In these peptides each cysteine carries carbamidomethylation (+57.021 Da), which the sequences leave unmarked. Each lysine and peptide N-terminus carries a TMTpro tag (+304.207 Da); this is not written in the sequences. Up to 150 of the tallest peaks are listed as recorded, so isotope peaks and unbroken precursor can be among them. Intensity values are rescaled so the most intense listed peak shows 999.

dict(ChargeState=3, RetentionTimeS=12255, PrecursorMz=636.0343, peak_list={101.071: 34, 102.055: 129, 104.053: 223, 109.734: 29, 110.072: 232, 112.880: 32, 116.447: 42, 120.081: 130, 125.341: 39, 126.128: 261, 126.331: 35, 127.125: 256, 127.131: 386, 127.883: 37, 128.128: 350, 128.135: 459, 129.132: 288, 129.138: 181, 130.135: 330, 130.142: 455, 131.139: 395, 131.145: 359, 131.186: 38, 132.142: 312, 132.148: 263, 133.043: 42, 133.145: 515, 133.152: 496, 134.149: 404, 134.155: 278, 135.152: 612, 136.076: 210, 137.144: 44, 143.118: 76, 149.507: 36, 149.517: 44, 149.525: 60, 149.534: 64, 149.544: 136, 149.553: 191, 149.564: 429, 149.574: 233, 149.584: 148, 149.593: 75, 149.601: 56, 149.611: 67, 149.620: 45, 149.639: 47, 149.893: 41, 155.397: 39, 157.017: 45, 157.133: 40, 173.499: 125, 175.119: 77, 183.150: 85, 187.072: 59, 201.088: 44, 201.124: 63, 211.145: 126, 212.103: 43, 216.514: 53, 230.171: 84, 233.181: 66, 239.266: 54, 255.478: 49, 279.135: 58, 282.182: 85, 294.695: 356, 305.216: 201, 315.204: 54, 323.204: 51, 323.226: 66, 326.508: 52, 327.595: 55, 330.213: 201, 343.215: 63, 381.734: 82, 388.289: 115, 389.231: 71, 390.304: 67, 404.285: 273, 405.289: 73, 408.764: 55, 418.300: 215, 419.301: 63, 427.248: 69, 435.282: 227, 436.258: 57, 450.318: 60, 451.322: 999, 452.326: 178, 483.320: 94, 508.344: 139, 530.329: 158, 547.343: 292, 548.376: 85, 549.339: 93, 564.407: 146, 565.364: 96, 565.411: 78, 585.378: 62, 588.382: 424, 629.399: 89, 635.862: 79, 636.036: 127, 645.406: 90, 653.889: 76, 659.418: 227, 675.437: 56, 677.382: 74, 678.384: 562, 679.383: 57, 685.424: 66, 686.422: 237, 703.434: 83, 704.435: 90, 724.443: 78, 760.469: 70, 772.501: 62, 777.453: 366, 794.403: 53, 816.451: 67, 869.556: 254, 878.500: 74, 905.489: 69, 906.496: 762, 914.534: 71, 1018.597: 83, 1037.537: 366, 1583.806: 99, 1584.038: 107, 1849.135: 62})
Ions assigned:
  451.322 y1
  588.382 y2
  294.695 y2^2
  659.418 y3
  330.213 y3^2
  772.501 y4
  869.556 y5
  435.282 y5^2
  418.300 b1
  547.343 b2
  678.384 b3
  777.453 b4
  906.496 b5
  1037.537 b6
  390.304 a1
  878.500 a5
  636.036 parent^3
  183.150 internal PL-CO
  211.145 internal PL
  282.182 internal PLA
  102.055 immonium E
  104.053 immonium M
  110.072 immonium H
  305.216 cleaved tag
  126.128 reporter ion
  127.125 reporter ion
  127.131 reporter ion
  128.128 reporter ion
  128.135 reporter ion
  129.132 reporter ion
  129.138 reporter ion
  130.135 reporter ion
  130.142 reporter ion
  131.139 reporter ion
  131.145 reporter ion
  132.142 reporter ion
  132.148 reporter ion
  133.145 reporter ion
  133.152 reporter ion
  134.149 reporter ion
  134.155 reporter ion
  135.152 reporter ion
  419.301 b1 13C
  452.326 y1 13C
  679.383 b3 13C
Potential peptides:
#1 LQ(deam)MVEMPLAHK - 0.99
Calculated mass: 1905.0713 Da
Precursor mass error: +5.1 ppm
Explained intensity: 65%
Cleavages seen: 10 of 10
Protein match: Serpin H1 (Serpinh1, P19324)
Precursor neutral mass: 1905.081 Da
Order not fixed by the main ion series: none

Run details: The sample was sourced from Mus musculus. Protein cleavage by trypsin. MS2 spectra: HCD, acquired on Orbitrap Fusion.